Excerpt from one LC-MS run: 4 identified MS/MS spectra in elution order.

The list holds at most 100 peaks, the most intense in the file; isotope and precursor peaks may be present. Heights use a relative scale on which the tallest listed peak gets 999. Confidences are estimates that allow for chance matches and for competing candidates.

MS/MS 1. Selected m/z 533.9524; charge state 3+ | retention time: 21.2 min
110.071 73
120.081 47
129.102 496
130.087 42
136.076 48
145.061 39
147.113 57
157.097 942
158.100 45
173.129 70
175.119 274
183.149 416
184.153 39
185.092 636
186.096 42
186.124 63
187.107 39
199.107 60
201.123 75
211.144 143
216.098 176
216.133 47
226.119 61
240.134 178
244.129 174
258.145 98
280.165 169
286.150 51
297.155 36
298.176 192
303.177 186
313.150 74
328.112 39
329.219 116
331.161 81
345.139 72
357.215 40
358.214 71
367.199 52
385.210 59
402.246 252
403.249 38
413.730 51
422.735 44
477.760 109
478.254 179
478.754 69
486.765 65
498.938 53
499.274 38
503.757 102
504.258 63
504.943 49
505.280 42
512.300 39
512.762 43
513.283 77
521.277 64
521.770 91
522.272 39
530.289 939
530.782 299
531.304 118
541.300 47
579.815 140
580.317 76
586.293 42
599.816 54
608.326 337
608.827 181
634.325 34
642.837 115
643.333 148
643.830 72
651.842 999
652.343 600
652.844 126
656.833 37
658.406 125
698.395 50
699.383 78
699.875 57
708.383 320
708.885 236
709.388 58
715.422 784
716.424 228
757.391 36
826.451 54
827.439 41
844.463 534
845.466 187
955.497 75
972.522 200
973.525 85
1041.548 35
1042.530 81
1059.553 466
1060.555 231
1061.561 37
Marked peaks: 145.061 internal-SG; 157.097 a2; 158.100 a2 isotope; 173.129 internal-LS-CO; 175.119 y1; 183.149 internal-PL-CO; 184.153 internal-PL-CO isotope; 185.092 b2; 186.096 b2 isotope; 186.124 internal-GK; 187.107 internal-VS; 201.123 internal-LS; 211.144 internal-PL; 216.098 internal-SQ; 226.119 internal-SGV-H2O; 240.134 internal-LSG-H2O; 244.129 internal-SGV; 258.145 internal-LSG; 280.165 b3-H2O; 286.150 y2-NH3; 298.176 b3; 303.177 y2; 331.161 internal-SGVS; 345.139 internal-SQE; 357.215 a4; 358.214 y6^2+; 367.199 b4-H2O; 385.210 b4; 402.246 y3; 403.249 y3 isotope; 413.730 y7-H2O^2+; 422.735 y7^2+; 477.760 y8-H2O^2+; 478.254 y8-NH3^2+; 478.754 y8-NH3^2+ isotope; 486.765 y8^2+; 504.943 y14^3+; 505.280 y14^3+ isotope; 513.283 y4-NH3; 521.277 y9-H2O^2+; 521.770 y9-NH3^2+; 522.272 y9-NH3^2+ isotope; 541.300 b6; 579.815 y10^2+; 580.317 y10^2+ isotope; 608.326 y11^2+; 608.827 y11^2+ isotope; 642.837 y12-H2O^2+; 643.333 y12-NH3^2+; 643.830 y12-NH3^2+ isotope; 651.842 y12^2+; 652.343 y12^2+ isotope; 652.844 y12^2+ 2nd isotope; 658.406 y5; 698.395 y6-NH3; 699.383 y13-H2O^2+; 699.875 y13-NH3^2+; 708.383 y13^2+; 708.885 y13^2+ isotope; 709.388 y13^2+ 2nd isotope; 715.422 y6; 716.424 y6 isotope; 826.451 y7-H2O; 827.439 y7-NH3; 844.463 y7; 845.466 y7 isotope; 955.497 y8-NH3; 972.522 y8; 973.525 y8 isotope; 1041.548 y9-H2O; 1042.530 y9-NH3; 1059.553 y9; 1060.555 y9 isotope; 1061.561 y9 2nd isotope
Proposed peptides:
* SPLSGVSQEGKQVQR, 99%
Modifications: none
Chemical formula: C66H114N22O24
Precursor mass error: -1.4 ppm

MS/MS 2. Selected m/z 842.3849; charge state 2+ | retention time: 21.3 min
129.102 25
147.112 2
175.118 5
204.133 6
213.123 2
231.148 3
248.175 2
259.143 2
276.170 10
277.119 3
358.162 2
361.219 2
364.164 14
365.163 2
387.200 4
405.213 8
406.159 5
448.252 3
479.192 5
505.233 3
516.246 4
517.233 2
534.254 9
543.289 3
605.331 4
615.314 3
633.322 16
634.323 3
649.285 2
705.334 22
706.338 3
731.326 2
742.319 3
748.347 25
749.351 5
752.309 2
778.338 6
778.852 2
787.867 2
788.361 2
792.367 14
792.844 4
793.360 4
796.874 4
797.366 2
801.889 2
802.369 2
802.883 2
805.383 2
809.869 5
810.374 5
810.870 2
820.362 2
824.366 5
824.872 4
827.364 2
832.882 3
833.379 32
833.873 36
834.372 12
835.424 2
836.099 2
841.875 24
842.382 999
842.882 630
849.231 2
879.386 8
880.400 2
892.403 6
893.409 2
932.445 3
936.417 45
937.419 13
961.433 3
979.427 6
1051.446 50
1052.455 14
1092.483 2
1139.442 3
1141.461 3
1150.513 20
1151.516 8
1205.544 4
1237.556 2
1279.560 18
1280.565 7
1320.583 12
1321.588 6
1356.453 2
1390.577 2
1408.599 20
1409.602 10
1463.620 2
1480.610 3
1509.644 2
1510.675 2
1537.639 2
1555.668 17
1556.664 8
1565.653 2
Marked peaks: 175.118 y1; 248.175 a2; 259.143 b2-NH3; 276.170 b2; 277.119 internal-FE; 358.162 internal-EEV; 361.219 y3; 387.200 b3-H2O; 405.213 b3; 406.159 internal-FEE; 448.252 y4; 516.246 b4-H2O; 517.233 b4-NH3; 534.254 b4; 605.331 a5; 615.314 b5-H2O; 633.322 b5; 634.323 b5 isotope; 705.334 y6; 706.338 y6 isotope; 731.326 b6-NH3; 748.347 b6; 749.351 b6 isotope; 778.338 y14^2+; 792.367 y7; 833.379 precursor-H2O^2+; 833.873 precursor-NH3^2+; 834.372 precursor-NH3^2+ isotope; 842.382 precursor^2+; 842.882 precursor^2+ isotope; 879.386 y8; 892.403 b8; 893.409 b8 isotope; 936.417 y9; 937.419 y9 isotope; 961.433 b9-H2O; 979.427 b9; 1051.446 y10; 1052.455 y10 isotope; 1150.513 y11; 1151.516 y11 isotope; 1279.560 y12; 1280.565 y12 isotope; 1390.577 y13-H2O; 1408.599 y13; 1409.602 y13 isotope; 1509.644 b14; 1537.639 y14-H2O; 1555.668 y14; 1556.664 y14 isotope
Proposed peptides:
* KFEEVDGSSPC(cam)SSVR, 99%
Modifications: carbamidomethylation on C11
Chemical formula: C69H110N20O27S
Precursor mass error: -1.0 ppm

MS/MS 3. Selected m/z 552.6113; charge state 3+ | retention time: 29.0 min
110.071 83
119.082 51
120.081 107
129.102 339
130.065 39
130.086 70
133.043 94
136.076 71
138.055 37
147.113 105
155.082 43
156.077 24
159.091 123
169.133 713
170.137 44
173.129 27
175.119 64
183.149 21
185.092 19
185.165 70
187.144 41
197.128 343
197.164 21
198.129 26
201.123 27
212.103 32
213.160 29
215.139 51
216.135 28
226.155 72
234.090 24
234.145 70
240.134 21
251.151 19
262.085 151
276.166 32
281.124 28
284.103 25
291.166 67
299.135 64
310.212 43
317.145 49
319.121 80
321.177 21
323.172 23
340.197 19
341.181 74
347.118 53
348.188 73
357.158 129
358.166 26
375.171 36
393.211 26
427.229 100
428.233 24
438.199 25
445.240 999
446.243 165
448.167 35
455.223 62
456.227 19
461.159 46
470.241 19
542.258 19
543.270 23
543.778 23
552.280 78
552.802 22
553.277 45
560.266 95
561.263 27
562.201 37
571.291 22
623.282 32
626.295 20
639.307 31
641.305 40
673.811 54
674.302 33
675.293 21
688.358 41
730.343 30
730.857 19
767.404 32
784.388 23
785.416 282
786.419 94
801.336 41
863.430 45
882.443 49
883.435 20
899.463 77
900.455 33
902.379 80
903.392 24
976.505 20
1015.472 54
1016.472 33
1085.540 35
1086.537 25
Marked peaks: 129.102 y1-H2O; 130.086 y1-NH3; 133.043 imm(C(cam)); 147.113 y1; 155.082 internal-PG; 159.091 imm(W); 169.133 a2; 170.137 a2 isotope; 185.165 internal-VI-CO; 187.144 internal-IT-CO; 197.128 b2; 198.129 b2 isotope; 212.103 internal-NP; 213.160 internal-VI; 215.139 internal-IT; 216.135 y2-H2O; 226.155 internal-PK; 234.090 internal-TC(cam)-CO; 234.145 y2; 262.085 internal-TC(cam); 291.166 y3; 299.135 internal-PGGS; 310.212 b3; 319.121 internal-C(cam)W-CO; 340.197 internal-NPK; 341.181 internal-PKD; 347.118 internal-C(cam)W; 348.188 y4; 357.158 internal-ITC(cam)-H2O; 375.171 internal-ITC(cam); 393.211 y8^2+; 427.229 y5-H2O; 428.233 y5-H2O isotope; 445.240 y5; 446.243 y5 isotope; 448.167 internal-TC(cam)W; 455.223 internal-NPKD; 456.227 internal-NPKD isotope; 461.159 internal-C(cam)WN; 542.258 y6-H2O; 543.270 y10^2+; 552.280 internal-PKDPGG; 560.266 y6; 571.291 b5; 623.282 y11^2+; 673.811 y12^2+; 688.358 y7; 767.404 y8-H2O; 785.416 y8; 786.419 y8 isotope; 899.463 y9; 1085.540 y10; 1086.537 y10 isotope
Proposed peptides:
* PVITC(cam)WNPKDPGGSK, 99%
Modifications: carbamidomethylation on C5
Chemical formula: C73H114N20O22S
Precursor mass error: -1.0 ppm

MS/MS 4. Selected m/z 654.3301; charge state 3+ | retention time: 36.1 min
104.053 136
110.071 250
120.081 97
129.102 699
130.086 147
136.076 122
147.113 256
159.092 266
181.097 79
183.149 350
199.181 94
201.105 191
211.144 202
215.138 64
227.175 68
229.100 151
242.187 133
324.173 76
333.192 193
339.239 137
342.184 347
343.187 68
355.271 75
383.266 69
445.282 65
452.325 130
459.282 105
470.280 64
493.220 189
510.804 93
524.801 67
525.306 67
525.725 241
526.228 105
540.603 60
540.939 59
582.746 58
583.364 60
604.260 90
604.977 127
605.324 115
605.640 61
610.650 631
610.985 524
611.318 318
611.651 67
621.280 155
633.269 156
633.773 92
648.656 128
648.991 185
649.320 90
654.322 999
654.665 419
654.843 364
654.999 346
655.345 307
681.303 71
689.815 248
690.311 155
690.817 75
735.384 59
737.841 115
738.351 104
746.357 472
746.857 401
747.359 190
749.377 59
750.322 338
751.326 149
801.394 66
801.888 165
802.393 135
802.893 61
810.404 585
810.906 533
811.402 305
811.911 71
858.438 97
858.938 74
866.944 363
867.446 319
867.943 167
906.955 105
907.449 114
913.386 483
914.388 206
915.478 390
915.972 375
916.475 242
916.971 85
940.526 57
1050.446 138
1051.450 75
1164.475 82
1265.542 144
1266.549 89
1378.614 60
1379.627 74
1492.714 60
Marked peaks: 104.053 imm(M); 110.071 imm(H); 129.102 y1-H2O; 130.086 y1-NH3; 136.076 imm(Y); 147.113 y1; 159.092 imm(W); 183.149 internal-PL-CO; 199.181 internal-LL-CO; 201.105 a2; 211.144 internal-PL; 215.138 internal-LT; 227.175 internal-LL; 229.100 b2; 242.187 internal-LK; 324.173 b3-H2O; 333.192 y2; 339.239 internal-PLK; 342.184 b3; 343.187 b3 isotope; 355.271 internal-LKL; 452.325 internal-PLKL; 470.280 b4; 493.220 y3; 524.801 b9^2+; 525.306 b9^2+ isotope; 525.725 y7^2+; 526.228 y7^2+ isotope; 540.603 y12^3+; 540.939 y12^3+ isotope; 582.746 y8^2+; 583.364 b5; 604.260 y4-NH3; 610.650 y14^3+; 610.985 y14^3+ isotope; 611.318 y14^3+ 2nd isotope; 611.651 y14^3+ 3rd isotope; 621.280 y4; 633.269 y9^2+; 633.773 y9^2+ isotope; 648.656 precursor-NH3^3+; 648.991 precursor-NH3^3+ isotope; 681.303 y10-NH3^2+; 689.815 y10^2+; 690.311 y10^2+ isotope; 690.817 y10^2+ 2nd isotope; 737.841 y11-NH3^2+; 746.357 y11^2+; 746.857 y11^2+ isotope; 747.359 y11^2+ 2nd isotope; 750.322 y5; 751.326 y5 isotope; 801.394 y12-H2O^2+; 801.888 y12-NH3^2+; 802.393 y12-NH3^2+ isotope; 802.893 y12-NH3^2+ 2nd isotope; 810.404 y12^2+; 810.906 y12^2+ isotope; 811.402 y12^2+ 2nd isotope; 811.911 y12^2+ 3rd isotope; 858.438 y13-NH3^2+; 858.938 y13-NH3^2+ isotope; 866.944 y13^2+; 867.446 y13^2+ isotope; 867.943 y13^2+ 2nd isotope; 906.955 y14-NH3^2+; 907.449 y14-NH3^2+ isotope; 913.386 y6; 914.388 y6 isotope; 915.478 y14^2+; 915.972 y14^2+ isotope; 916.475 y14^2+ 2nd isotope; 916.971 y14^2+ 3rd isotope; 1050.446 y7; 1051.450 y7 isotope; 1164.475 y8; 1265.542 y9; 1266.549 y9 isotope; 1378.614 y10; 1379.627 y10 isotope
Proposed peptides:
* MPLKLLTNHYEQC(cam)WK, 99%
Modifications: carbamidomethylation on C13
Chemical formula: C89H137N23O23S2
Precursor mass error: -0.7 ppm

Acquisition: Conditions of this sample: run type: standard. Fragmentation by HCD. Sample: chemically synthesised peptides.